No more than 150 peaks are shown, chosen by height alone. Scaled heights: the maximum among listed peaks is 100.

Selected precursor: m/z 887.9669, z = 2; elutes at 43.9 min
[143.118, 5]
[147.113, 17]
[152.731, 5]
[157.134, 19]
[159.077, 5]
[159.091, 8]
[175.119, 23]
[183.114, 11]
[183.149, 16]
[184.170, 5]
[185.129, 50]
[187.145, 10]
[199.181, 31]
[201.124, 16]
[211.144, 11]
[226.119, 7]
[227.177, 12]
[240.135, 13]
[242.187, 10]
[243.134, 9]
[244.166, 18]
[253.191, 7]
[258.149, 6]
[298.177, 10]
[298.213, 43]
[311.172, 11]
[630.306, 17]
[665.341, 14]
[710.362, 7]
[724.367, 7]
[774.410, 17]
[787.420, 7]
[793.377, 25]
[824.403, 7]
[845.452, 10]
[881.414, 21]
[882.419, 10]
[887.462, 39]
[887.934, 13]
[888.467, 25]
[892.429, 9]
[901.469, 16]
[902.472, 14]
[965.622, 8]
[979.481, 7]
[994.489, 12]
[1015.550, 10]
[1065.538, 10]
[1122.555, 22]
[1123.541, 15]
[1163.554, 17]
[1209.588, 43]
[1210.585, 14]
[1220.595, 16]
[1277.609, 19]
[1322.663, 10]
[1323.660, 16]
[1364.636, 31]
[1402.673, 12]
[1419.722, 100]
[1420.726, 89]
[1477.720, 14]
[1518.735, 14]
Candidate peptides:
1. AIIISGGPSSVYAEDAPK, 99%
Modified residues: none; Share of listed intensity explained: 28%; Cleavages seen: 12 of 17; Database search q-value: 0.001; Neutral mass: 1773.919 Da; Order taken from the database: A1-I2, P8-S9, A13-A16
Identified fragments: 147.113 [y1] | 244.166 [y2] | 630.306 [y6] | 793.377 [y7] | 892.429 [y8] | 979.481 [y9] | 1163.554 [y11] | 1220.595 [y12] | 1277.609 [y13] | 1364.636 [y14] | 1477.720 [y15] | 185.129 [b2] | 298.213 [b3] | 298.177 [y3-NH3] | 157.134 [a2]

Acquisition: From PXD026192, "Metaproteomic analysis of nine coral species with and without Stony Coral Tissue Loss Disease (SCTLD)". Sample conditions: organism: Pseudodiploria strigosa; material: coral nubbin (tissue with skeleton). Proteins were proteolysed with trypsin. Tandem mass spectra were obtained on Orbitrap Fusion Lumos.